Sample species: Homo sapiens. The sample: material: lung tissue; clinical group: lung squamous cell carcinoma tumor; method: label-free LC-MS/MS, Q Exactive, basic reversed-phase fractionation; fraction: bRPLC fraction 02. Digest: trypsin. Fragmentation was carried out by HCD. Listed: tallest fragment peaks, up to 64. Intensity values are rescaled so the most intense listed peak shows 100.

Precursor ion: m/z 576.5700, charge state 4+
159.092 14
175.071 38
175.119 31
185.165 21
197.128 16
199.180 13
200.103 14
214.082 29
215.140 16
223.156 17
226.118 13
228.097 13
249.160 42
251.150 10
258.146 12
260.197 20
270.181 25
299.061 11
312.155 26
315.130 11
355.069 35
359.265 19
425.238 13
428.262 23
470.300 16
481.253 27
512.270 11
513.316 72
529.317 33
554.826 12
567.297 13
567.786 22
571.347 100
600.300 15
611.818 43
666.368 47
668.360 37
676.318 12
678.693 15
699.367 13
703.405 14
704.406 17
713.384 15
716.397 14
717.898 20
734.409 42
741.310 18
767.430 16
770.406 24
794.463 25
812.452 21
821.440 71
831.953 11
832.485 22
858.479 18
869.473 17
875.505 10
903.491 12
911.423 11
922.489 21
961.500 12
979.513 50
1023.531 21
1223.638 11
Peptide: (+43.01)-IIAGDKEVVIAQNDKHTGPVR
Assignment confidence: high, 99%
Formula: C99H167N31O32
Theoretical neutral mass: 2302.2393 Da
Backbone bonds with an ion: 13 of 20
Protein: Protein transport protein Sec31A (SEC31A, O94979)
Protein positions: 106-126
Protein's organism: Homo sapiens
Order not shown by the fragments: A3-K6, A11-Q12, N13-D14, G18-V20
Identified fragments: 175.119 y1 | 270.181 b2 | 428.262 y4 | 512.270 y9++ | 529.317 y5 | 567.297 y10-H2O++ | 567.786 y10-NH3++ | 611.818 y11++ | 666.368 y6 | 668.360 y12++ | 678.693 y19+++ | 716.397 y20+++ | 717.898 y13++ | 767.430 y14++ | 770.406 b7 | 794.463 y7 | 831.953 y15++ | 869.473 b8 | 1023.531 y9